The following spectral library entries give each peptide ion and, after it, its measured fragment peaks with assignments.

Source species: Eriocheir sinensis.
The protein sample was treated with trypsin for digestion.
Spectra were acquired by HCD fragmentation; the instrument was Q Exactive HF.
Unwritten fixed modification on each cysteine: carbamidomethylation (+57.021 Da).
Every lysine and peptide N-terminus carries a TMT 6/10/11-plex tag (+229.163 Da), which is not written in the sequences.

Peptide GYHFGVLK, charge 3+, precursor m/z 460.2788
"120.081","100" = Imm-F; "110.072","76" = Imm-H; "450.255","60" = b2; "280.163","59"; "489.359","57" = y2; "376.275","54" = y1; "587.313","53" = b3; "294.160","46" = b3 2+; "645.449","43" = y4; "396.205","37" = b5 2+
"559.319","20" = a3; "422.260","19" = a2; "230.170","19" = cleaved tag; "588.427","12" = y3; "367.694","10" = b4 2+; "431.742","10"; "287.192","10" = b1; "792.516","7" = y5; "205.097","7" = int. FG; "353.697","6"
"445.739","6" = b6 2+; "678.363","5"; "136.076","4" = Imm-Y; "791.402","4" = b5; "433.296","4"; "657.367","3"; "304.166","3" = int. FGV; "449.253","3"; "558.311","3"; "477.323","3"
"488.358","3"; "375.273","3"; "607.329","2"; "302.144","2"; "734.382","2" = b4; "591.366","2"; "369.224","2"; "103.055","2"; "395.703","2"; "279.661","2"
"489.330","1"; "276.170","1"; "235.144","1"; "450.222","1"; "110.076","1"; "304.218","1"; "543.324","1"; "586.312","1"; "331.254","1"; "396.179","1"
"294.177","1"; "259.197","1" = a1; "573.356","1"; "645.504","1"; "293.658","1"; "185.165","1"
Match confidence: 99%

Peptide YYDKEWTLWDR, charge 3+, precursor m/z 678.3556
"175.119","100" = y1; "230.170","82" = cleaved tag; "376.275","46"; "938.466","39"; "120.081","38"; "159.092","31" = Imm-W; "929.969","26" = b10 2+; "671.323","26" = b3; "681.871","25" = y8 2+; "477.323","22"
"136.076","19" = Imm-Y; "738.364","18"; "579.315","18" = b5 2+; "722.877","17" = b7 2+; "248.180","17"; "851.448","16"; "110.072","15"; "444.301","14"; "796.440","13"; "779.421","13" = b8 2+
"672.351","13" = b6 2+; "647.353","12"; "558.344","11"; "393.234","11" = b1; "133.043","11"; "937.966","11"; "101.071","10"; "820.915","10" = y10 2+; "595.833","10"; "158.092","10" = y1-NH3
"174.055","9"; "713.874","9" = b7-H2O 2+; "116.071","9"; "365.238","9" = a1; "112.087","9" = Imm-R-NH3; "876.432","8" = y6; "658.356","8"; "578.333","8"; "331.218","8"; "529.295","8"
"902.448","8"; "173.150","8"; "102.055","7" = Imm-E; "459.198","7" = y3-NH3; "644.360","7"; "565.317","7"; "218.059","7"; "929.464","7"; "505.318","7"; "655.352","6"
"700.865","6"; "584.810","6"; "695.391","6"; "819.441","6"; "958.513","6"; "273.119","6" = y2-NH3; "686.405","6"; "188.160","6"; "176.160","6"; "520.290","6"
"442.171","6"; "743.426","5"; "278.149","5"; "589.308","5" = y4
Match confidence: 99%

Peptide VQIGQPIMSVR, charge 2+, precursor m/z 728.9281
"230.170","100" = cleaved tag; "755.459","50" = b5; "329.238","48" = b1; "1299.724","36"; "301.244","31" = a1; "175.119","30" = y1; "457.298","29" = b2; "628.356","28"; "1302.737","27"; "1301.732","25"
"1129.621","19" = y10 13C; "1128.618","18" = y10; "1000.558","17" = y9; "248.181","16"; "376.275","16"; "1298.722","14"; "702.397","14" = y6; "408.753","14"; "183.149","13"; "887.475","13" = y8
"570.380","8" = b3; "627.403","8" = b4; "211.144","6"; "257.161","6" = y2-NH3; "664.881","6"; "720.922","6" = precursor-NH3 2+ 13C; "1064.722","6"; "1398.665","5"; "670.376","5"; "657.370","5"
"1124.661","5"; "361.220","5" = y3; "1227.687","5"; "120.081","5"; "675.887","5"; "720.417","5" = precursor-NH3 2+; "298.600","5"; "107.967","5"; "164.920","5"; "699.410","5"
"669.873","5"; "1237.294","4"; "247.197","4"; "136.076","4"; "803.465","4"; "294.814","4"; "664.938","4"; "384.734","4"; "438.411","4"; "331.617","4"
"110.072","4"; "110.815","4"; "427.722","4"; "168.984","4"; "241.610","4"; "429.300","3" = a2; "217.082","3"; "103.644","3"
Match confidence: 99%